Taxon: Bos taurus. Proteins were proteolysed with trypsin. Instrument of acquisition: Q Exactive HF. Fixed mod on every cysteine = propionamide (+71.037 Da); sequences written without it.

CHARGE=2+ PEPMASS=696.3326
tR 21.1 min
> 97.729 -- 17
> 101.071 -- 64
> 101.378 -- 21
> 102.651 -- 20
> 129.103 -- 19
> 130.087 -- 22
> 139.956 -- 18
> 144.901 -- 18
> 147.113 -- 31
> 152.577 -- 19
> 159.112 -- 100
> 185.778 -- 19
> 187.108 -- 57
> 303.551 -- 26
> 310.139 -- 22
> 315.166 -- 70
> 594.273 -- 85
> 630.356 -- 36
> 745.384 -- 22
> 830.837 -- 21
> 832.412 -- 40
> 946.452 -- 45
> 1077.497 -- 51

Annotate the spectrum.
a2 = 159.11, y10-H2O^2 = 594.27, b3 = 315.17, Imm-Q = 101.07, b2 = 187.11, y9 = 1077.50, y8 = 946.45, y7 = 832.41, y5 = 630.36, y1 = 147.11, y6 = 745.38, y1-NH3 = 130.09, y1-H2O = 129.10

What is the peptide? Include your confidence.
SVQMNSDQQNIK 99%

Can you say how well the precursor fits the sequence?
The error is -0.3 ppm relative to the theoretical m/z of 696.3328.

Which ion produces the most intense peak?
m/z 159.112 corresponds to a2, i.e. the first 2 residues (SV), charge 1+, minus CO.

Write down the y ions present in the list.
y1, y5, y6, y7, y8 and y9.